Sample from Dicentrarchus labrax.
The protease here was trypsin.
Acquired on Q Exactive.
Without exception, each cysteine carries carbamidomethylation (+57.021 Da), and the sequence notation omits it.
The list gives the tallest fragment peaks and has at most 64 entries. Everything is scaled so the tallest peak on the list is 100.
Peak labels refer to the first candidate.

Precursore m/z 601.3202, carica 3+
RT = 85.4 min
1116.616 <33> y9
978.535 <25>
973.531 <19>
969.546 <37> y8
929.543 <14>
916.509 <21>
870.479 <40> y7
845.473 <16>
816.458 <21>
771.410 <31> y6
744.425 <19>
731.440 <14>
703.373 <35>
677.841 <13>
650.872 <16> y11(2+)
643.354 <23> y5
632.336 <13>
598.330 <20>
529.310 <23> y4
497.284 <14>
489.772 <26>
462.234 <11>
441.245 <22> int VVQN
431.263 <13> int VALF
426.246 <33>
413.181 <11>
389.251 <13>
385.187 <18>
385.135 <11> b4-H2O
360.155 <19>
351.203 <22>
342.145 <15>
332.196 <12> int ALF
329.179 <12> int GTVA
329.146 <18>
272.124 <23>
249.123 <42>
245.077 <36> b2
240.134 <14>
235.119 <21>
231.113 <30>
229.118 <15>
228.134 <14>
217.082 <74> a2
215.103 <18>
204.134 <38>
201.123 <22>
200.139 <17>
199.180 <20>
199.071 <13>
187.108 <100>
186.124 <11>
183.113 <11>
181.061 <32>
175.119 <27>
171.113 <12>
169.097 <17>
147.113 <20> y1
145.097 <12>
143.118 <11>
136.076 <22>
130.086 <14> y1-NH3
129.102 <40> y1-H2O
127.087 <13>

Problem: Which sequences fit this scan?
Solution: DEGTVALFVVQNPERK [confident]

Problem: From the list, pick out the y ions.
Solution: y1, y4, y5, y6, y7, y8, y9 and y11.

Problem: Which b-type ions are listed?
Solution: b2.